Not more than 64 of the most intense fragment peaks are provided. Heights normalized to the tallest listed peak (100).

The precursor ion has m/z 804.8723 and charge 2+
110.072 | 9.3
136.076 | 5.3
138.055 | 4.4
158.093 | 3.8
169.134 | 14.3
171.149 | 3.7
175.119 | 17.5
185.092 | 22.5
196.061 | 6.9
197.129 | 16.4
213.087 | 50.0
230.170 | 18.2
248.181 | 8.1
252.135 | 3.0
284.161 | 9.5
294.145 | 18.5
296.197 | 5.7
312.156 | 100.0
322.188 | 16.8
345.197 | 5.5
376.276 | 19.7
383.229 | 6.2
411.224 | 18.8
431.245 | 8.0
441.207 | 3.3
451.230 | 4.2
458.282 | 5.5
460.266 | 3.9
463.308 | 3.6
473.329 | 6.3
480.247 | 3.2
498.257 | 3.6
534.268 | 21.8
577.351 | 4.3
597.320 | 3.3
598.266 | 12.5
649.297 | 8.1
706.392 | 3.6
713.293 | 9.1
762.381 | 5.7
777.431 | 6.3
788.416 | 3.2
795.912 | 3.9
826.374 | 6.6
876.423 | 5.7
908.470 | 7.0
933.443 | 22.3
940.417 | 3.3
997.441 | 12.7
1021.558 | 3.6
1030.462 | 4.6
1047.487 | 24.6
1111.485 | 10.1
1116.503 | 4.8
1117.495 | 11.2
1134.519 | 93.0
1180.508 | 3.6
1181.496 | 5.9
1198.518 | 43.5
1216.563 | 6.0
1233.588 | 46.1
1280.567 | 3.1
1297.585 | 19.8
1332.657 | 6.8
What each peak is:
158.093	y1-NH3+
169.134	int PV-CO
175.119	y1+
185.092	a2+
197.129	int PV
213.087	b2+
284.161	a3+
294.145	b3-H2O+
296.197	int PVV
312.156	b3+
322.188	y2+
383.229	a4+
411.224	b4+
451.230	y3+
480.247	b5-H2O+
498.257	b5+
534.268	y4-CH4SO+
598.266	y4+
649.297	y11++
713.293	y5+
762.381	y6-CH4SO+
826.374	y6+
876.423	y7-CH4SO+
933.443	y8-CH4SO+
940.417	y7+
997.441	y8+
1047.487	y9-CH4SO+
1111.485	y9+
1134.519	y10-CH4SO+
1180.508	y10-H2O+
1181.496	y10-NH3+
1198.518	y10+
1233.588	y11-CH4SO+
1280.567	y11-NH3+
1297.585	y11+
1332.657	y12-CH4SO+
Rank 1: DPVVSNGNLDM[Oxidation]EFR
Confidence: 99%
Chemical formula: C67H105N19O25S
Calculated mass: 1607.7250 Da
Precursor mass error: +3.2 ppm
Matched intensity: 79%
Bonds covered: 12 of 13
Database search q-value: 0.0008
Protein match: Phospholipid transfer protein (Pltp, P55065)
Organism: Mus musculus
Neutral mass: 1607.730 Da

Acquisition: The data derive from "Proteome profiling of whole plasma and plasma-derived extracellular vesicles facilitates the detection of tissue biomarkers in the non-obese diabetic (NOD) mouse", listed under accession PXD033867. Species of origin: Mus musculus. Recorded for this sample: strain: NOD; fraction: HiRIEF fraction 02. The peptides come from proteins digested with trypsin. Instrument = Q Exactive HF; fragmentation = HCD.